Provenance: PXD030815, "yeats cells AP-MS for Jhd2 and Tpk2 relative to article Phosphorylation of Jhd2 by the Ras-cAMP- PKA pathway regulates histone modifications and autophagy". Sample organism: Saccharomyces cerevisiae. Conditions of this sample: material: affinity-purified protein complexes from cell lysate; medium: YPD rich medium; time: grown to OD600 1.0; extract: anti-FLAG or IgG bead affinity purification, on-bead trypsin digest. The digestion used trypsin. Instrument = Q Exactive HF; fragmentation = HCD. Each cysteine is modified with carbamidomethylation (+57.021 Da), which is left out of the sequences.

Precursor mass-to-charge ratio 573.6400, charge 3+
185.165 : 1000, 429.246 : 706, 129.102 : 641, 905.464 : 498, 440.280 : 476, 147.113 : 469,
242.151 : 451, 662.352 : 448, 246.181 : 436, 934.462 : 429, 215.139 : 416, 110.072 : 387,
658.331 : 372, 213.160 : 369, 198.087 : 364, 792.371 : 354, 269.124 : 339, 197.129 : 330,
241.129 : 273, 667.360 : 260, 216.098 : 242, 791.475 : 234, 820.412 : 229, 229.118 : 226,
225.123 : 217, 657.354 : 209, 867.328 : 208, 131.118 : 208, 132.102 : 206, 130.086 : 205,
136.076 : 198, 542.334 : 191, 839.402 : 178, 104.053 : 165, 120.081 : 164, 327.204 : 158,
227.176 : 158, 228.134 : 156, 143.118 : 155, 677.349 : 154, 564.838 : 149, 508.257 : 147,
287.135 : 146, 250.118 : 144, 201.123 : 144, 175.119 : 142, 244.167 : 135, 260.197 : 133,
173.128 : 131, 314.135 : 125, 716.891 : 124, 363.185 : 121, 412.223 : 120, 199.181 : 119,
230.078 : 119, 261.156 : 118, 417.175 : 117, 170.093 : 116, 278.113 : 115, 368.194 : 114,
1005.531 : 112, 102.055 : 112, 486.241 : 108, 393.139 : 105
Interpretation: GGTAVGTGLNTKPGFDVK
Certainty: probable, 90%
Molecular formula: C75H123N21O25
Mass error: -1.0 ppm
Bond coverage: 7 of 17
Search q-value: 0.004
Precursor neutral mass: 1717.898 Da
Termini: one end was not made by the enzyme
Order not fixed by the main ion series: G1-T3, G6-L9, N10-K12, P13-D16
Ion assignments:
185.165 : 1000 unassigned, 429.246 : 706 unassigned, 129.102 : 641 y1-H2O, 905.464 : 498 unassigned, 440.280 : 476 unassigned, 147.113 : 469 y1,
242.151 : 451 unassigned, 662.352 : 448 y6, 246.181 : 436 y2, 934.462 : 429 unassigned, 215.139 : 416 unassigned, 110.072 : 387 unassigned,
658.331 : 372 unassigned, 213.160 : 369 unassigned, 198.087 : 364 b3-H2O, 792.371 : 354 unassigned, 269.124 : 339 b4-H2O, 197.129 : 330 unassigned,
241.129 : 273 unassigned, 667.360 : 260 y13^2+, 216.098 : 242 b3, 791.475 : 234 unassigned, 820.412 : 229 unassigned, 229.118 : 226 unassigned,
225.123 : 217 unassigned, 657.354 : 209 unassigned, 867.328 : 208 unassigned, 131.118 : 208 unassigned, 132.102 : 206 unassigned, 130.086 : 205 y1-NH3,
136.076 : 198 unassigned, 542.334 : 191 unassigned, 839.402 : 178 unassigned, 104.053 : 165 unassigned, 120.081 : 164 Imm-F, 327.204 : 158 int(TKP),
227.176 : 158 unassigned, 228.134 : 156 int(AVG), 143.118 : 155 unassigned, 677.349 : 154 unassigned, 564.838 : 149 unassigned, 508.257 : 147 unassigned,
287.135 : 146 b4, 250.118 : 144 unassigned, 201.123 : 144 unassigned, 175.119 : 142 unassigned, 244.167 : 135 unassigned, 260.197 : 133 unassigned,
173.128 : 131 unassigned, 314.135 : 125 unassigned, 716.891 : 124 y14^2+, 363.185 : 121 unassigned, 412.223 : 120 unassigned, 199.181 : 119 unassigned,
230.078 : 119 unassigned, 261.156 : 118 unassigned, 417.175 : 117 int(PGFD), 170.093 : 116 unassigned, 278.113 : 115 unassigned, 368.194 : 114 b5-H2O,
1005.531 : 112 y9, 102.055 : 112 unassigned, 486.241 : 108 unassigned, 393.139 : 105 unassigned